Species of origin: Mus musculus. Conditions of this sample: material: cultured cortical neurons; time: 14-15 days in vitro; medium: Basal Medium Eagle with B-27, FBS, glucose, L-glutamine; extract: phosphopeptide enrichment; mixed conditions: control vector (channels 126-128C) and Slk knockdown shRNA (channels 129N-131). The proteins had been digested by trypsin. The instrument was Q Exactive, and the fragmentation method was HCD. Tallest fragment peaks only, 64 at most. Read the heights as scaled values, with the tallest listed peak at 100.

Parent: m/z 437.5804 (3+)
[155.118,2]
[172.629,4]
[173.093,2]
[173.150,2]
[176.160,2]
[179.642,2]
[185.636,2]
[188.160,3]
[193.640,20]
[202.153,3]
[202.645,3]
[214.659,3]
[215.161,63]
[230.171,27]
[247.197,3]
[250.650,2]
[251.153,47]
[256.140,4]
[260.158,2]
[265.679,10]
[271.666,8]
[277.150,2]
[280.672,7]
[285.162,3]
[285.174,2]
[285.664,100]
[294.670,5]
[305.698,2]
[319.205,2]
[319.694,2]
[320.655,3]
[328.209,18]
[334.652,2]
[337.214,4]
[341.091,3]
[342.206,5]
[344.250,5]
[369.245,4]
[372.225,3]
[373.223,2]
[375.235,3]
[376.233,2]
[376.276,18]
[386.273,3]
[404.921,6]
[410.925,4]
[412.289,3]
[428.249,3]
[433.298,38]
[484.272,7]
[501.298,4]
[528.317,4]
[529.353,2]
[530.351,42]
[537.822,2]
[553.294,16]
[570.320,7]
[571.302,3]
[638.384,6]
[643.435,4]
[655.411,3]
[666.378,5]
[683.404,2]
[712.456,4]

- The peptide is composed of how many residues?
  7 residues.

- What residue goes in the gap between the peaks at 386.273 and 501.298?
  The gap comes to 115.025. The residue that fits is aspartate (D), residue mass 115.027.

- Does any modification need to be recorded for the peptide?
  Yes, specifically a TMT 6/10/11-plex tag on the N-terminus, phosphorylation on S3 and a TMT 6/10/11-plex tag on K7.

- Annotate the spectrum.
  193.640 [b1^2+]; 230.171 [intact tag]; 251.153 [b2^2+]; 265.679 [y3^2+]; 285.664 [b3-98^2+]; 334.652 [b3^2+]; 342.206 [b4-98^2+]; 376.276 [y1]; 386.273 [b1]; 404.921 [precursor-98^3+]; 433.298 [y2]; 484.272 [b2-17]; 501.298 [b2]; 530.351 [y3]; 570.320 [b3-98]; 643.435 [y4]; 683.404 [b4-98]; 712.456 [y5-98]

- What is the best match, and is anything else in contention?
  1) [+229.1629]-RDS[+79.9663]LPGK[+229.1629] (99%)

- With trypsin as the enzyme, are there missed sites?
  The chain stayed uncut after R1, which makes 1.

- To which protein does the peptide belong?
  Kinesin-associated protein 3 (Kifap3, P70188), residues 100 to 106.

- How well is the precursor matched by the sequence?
  Error in ppm: +2.5 (calculated m/z 437.5793).